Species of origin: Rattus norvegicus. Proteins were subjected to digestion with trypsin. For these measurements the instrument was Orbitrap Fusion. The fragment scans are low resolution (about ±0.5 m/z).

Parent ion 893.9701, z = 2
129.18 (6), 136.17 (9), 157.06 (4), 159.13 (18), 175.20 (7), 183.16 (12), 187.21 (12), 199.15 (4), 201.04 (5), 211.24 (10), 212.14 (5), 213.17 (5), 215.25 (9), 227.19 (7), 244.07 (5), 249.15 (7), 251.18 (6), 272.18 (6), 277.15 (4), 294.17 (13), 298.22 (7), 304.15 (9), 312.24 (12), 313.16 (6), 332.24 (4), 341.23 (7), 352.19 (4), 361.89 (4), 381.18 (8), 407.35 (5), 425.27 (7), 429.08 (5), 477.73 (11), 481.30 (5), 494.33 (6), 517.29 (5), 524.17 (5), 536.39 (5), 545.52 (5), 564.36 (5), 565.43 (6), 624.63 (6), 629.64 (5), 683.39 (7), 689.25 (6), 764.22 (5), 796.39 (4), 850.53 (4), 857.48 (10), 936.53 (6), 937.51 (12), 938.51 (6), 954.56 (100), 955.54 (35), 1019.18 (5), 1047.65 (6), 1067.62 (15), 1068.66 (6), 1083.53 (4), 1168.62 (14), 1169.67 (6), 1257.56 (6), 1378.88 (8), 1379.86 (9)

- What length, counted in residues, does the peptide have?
  It has 18 residues.

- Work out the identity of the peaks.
  157.06  y1-H2O
175.20  y1
251.18  b2
272.18  y2
294.17  a3
304.15  b3-H2O
341.23  y3-H2O
381.18  a4
477.73  y10^2
689.25  y7
857.48  y9
936.53  y10-H2O
937.51  y10-NH3
938.51  y10-NH3 isotope
954.56  y10
955.54  y10 isotope
1067.62  y11
1068.66  y11 isotope
1168.62  y12
1169.67  y12 isotope
1378.88  y14

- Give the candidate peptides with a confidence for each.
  {"YSASPLTLPPAGSVSSPR": 0.99}

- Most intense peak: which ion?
  m/z 954.56 = y10; the last 10 residues (PPAGSVSSPR), charge 1+.

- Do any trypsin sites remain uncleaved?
  No, none.